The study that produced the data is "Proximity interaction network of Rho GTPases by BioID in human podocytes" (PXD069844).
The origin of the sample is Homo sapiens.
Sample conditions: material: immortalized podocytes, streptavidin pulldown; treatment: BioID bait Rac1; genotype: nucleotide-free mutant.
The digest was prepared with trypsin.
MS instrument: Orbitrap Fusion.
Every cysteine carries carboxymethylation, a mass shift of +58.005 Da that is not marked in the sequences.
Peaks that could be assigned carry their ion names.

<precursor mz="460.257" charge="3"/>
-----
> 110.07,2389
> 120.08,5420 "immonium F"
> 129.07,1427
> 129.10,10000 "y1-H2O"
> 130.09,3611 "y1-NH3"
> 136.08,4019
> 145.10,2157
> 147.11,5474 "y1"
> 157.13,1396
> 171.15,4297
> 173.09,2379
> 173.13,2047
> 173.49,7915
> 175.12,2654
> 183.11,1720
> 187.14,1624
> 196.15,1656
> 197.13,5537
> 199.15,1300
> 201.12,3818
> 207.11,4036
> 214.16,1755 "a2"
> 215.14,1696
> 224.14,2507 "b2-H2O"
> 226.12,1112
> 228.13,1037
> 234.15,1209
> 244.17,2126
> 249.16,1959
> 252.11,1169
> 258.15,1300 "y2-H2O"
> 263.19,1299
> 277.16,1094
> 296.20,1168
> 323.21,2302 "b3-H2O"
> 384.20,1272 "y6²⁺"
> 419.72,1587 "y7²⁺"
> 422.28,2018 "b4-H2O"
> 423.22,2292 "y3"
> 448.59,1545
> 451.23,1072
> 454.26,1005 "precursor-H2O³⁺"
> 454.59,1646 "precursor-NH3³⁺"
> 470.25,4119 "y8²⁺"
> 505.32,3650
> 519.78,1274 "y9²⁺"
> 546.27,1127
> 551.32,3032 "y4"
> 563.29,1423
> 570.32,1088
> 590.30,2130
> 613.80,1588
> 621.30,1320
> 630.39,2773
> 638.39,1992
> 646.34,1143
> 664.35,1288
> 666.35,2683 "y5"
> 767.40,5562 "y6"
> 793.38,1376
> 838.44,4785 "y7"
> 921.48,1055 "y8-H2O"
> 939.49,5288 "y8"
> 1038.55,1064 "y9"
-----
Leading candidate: QLVVTATDKFEK
Reliability: 0.99
Formula: C62H103N15O20; Bonds covered: 8 of 11; Species: Homo sapiens; Measured neutral mass: 1377.749 Da